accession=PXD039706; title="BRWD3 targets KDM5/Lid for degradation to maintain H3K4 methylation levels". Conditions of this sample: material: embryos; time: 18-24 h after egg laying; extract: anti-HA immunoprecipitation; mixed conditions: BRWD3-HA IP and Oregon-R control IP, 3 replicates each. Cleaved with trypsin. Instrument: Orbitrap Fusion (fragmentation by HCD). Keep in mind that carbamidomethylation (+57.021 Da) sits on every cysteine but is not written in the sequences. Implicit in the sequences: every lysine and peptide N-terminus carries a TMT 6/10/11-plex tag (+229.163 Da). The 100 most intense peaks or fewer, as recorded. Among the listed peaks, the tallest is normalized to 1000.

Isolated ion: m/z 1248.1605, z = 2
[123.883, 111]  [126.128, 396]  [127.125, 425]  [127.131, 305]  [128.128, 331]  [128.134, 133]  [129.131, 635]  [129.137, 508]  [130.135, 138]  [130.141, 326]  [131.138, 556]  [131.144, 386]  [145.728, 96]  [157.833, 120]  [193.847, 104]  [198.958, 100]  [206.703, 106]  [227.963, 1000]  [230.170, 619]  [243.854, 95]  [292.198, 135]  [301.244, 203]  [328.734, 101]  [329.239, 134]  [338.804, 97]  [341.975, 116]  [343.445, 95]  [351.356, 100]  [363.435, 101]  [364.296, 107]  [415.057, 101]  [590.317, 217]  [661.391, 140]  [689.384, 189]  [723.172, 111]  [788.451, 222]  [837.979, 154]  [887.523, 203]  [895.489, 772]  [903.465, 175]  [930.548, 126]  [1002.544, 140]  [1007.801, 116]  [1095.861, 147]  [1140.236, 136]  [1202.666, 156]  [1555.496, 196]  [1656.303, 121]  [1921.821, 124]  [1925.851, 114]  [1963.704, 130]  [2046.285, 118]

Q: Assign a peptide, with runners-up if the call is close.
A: VTCVVVDISKDDPEVQFS
Reliability: 99%

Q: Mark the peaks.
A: b1 (329.239); b3 (590.317); b4 (689.384); b5 (788.451); b6 (887.523); b7 (1002.544); b9 (1202.666); b11(2+) (837.979); b12(2+) (895.489); a1 (301.244); a4 (661.391); cleaved tag (230.170); reporter ion (126.128); reporter ion (127.125); reporter ion (127.131); reporter ion (128.128); reporter ion (128.134); reporter ion (129.131); reporter ion (129.137); reporter ion (130.135); reporter ion (130.141); reporter ion (131.138); reporter ion (131.144)

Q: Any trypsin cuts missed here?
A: 1, after K10.

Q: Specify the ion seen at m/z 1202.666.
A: The ion b9 accounts for m/z 1202.666: the first 9 residues (VTCVVVDIS), charge 1+.

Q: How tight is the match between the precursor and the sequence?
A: Using the theoretical m/z of 1248.1588, one obtains an error of +1.3 ppm.

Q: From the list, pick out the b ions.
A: b1, b3, b4, b5, b6, b7, b9, b11 and b12.